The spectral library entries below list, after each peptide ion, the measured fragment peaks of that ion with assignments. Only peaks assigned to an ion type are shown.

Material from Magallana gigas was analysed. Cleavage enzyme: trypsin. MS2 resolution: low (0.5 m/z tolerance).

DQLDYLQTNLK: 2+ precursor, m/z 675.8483
BEGIN PEAKS
m=226.09 i=5 = b2-H2O,
m=227.09 i=5 = b2-NH3,
m=244.14 i=29 = b2,
m=357.26 i=14 = b3 or y3-NH3,
m=374.33 i=11 = y3,
m=472.26 i=17 = b4,
m=475.34 i=41 = y4,
m=476.29 i=5 = y4 isotope,
m=554.44 i=7 = y9++,
m=603.39 i=52 = y5,
m=604.34 i=10 = y5 isotope,
m=607.37 i=6 = a5,
m=618.42 i=16 = y10++,
m=635.25 i=29 = b5,
m=636.33 i=6 = b5 isotope,
m=667.06 i=100 = precursor-H2O++,
m=716.47 i=47 = y6,
m=717.47 i=11 = y6 isotope,
m=731.35 i=6 = b6-NH3,
m=748.38 i=31 = b6,
m=749.40 i=9 = b6 isotope,
m=876.43 i=22 = b7,
m=877.40 i=7 = b7 isotope,
m=879.49 i=46 = y7,
m=880.50 i=13 = y7 isotope,
m=959.52 i=5 = b8-H2O,
m=977.45 i=12 = b8,
m=978.38 i=7 = b8 isotope,
m=994.51 i=75 = y8,
m=995.50 i=24 = y8 isotope,
m=1089.54 i=5 = y9-H2O,
m=1091.50 i=5 = b9,
m=1107.56 i=61 = y9,
m=1108.57 i=26 = y9 isotope,
m=1204.59 i=11 = b10,
m=1205.59 i=5 = b10 isotope
END PEAKS
Conf.: very high, 99%